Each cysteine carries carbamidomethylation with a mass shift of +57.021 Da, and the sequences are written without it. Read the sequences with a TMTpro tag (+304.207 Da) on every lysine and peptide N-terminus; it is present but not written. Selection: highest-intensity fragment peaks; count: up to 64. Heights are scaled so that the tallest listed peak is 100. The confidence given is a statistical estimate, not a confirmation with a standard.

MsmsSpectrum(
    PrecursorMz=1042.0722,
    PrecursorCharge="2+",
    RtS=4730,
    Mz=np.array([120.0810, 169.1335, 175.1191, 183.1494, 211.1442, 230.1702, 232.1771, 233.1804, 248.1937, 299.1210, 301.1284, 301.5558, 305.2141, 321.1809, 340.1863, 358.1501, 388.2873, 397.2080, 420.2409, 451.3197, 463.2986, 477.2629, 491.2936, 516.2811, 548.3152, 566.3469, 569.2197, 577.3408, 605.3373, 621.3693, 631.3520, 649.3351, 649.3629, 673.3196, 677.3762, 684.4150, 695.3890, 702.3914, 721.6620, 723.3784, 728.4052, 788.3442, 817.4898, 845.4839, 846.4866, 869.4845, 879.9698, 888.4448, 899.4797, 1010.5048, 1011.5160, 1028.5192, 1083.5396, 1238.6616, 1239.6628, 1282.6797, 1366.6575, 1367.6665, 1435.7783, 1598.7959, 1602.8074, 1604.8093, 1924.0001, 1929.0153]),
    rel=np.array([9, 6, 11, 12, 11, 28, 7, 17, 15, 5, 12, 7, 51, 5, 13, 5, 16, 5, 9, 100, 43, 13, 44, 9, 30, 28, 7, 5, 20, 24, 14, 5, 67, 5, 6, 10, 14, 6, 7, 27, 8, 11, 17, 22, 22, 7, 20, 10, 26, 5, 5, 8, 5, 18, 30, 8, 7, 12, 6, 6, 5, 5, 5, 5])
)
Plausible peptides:
- WGTPVPLEGFEDK [0.99]
Modifications: only the fixed ones
Formula: C85[13C]14H149N17[15N]4O27
Monoisotopic mass: 2082.1283 Da
Error: +0.7 ppm
Backbone bonds with an ion: 9 of 12
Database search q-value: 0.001
Neutral mass: 2082.130 Da
Residues the ladder does not order: P4-V5, P6-L7, G9-F10
Fragment ions: 451.3197 is y1, 566.3469 is y2, 695.3890 is y3, 899.4797 is y5, 1028.5192 is y6, 1238.6616 is y8, 491.2936 is b1, 548.3152 is b2, 649.3629 is b3, 845.4839 is b5, 677.3762 is y3-H2O, 1010.5048 is y6-H2O, 631.3520 is b3-H2O, 728.4052 is b4-H2O, 463.2986 is a1, 621.3693 is a3, 817.4898 is a5, 183.1494 is internal PL-CO, 211.1442 is internal PL, 340.1863 is internal PLE, 397.2080 is internal PLEG, 673.3196 is internal PLEGFE, 120.0810 is Imm-F, 305.2141 is whole tag, 846.4866 is b5 isotope, 1011.5160 is y6-H2O isotope

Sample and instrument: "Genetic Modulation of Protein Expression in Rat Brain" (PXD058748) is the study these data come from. Biological source: Rattus norvegicus. Recorded for this sample: material: whole brain. Protease: trypsin. Spectra were acquired by HCD fragmentation; the instrument was Orbitrap Fusion.